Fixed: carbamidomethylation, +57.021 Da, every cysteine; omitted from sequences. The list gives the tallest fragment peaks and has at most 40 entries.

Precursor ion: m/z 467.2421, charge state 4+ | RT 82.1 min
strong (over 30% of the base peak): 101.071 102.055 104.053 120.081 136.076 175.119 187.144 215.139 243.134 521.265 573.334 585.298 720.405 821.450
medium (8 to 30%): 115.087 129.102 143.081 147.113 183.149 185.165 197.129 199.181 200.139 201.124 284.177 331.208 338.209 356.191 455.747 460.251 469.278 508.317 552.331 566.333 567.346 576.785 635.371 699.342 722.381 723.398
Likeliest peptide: NLQLPMQMVEDHVRR (prob. 99%)
PTMs: none
Chemical formula: C78H132N26O23S2
Mass error: -0.4 ppm
Bond coverage: 8 of 14
Observed mass: 1864.939 Da
Order taken from the database: N1-Q3, V9-D11, H12-R14
Labelled peaks: immonium Q 101.07, immonium E 102.06, immonium M 104.05, y(1) 175.12, a(2) 200.14, y(4)++ 284.18, b(3) 356.19, y(7)++ 455.75, b(4) 469.28, y(8)++ 521.27, b(5) 566.33, y(4) 567.35, y(9)-NH3++ 576.79, y(9)++ 585.30, y(11)++ 699.34

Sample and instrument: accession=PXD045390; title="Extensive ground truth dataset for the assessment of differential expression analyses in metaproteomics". FASP (pure cultures, matrix 1) or S-Trap (matrices 2, 3) lysis and tryptic digestion, C18 desalting; peptides mixed at defined ratios; 1 µg on 75 cm C18 nanoLC, 140 min gradient, Orbitrap Exploris 480 DDA top15. The proteins had been digested by trypsin. How were the spectra acquired? On Orbitrap Exploris 480, using HCD.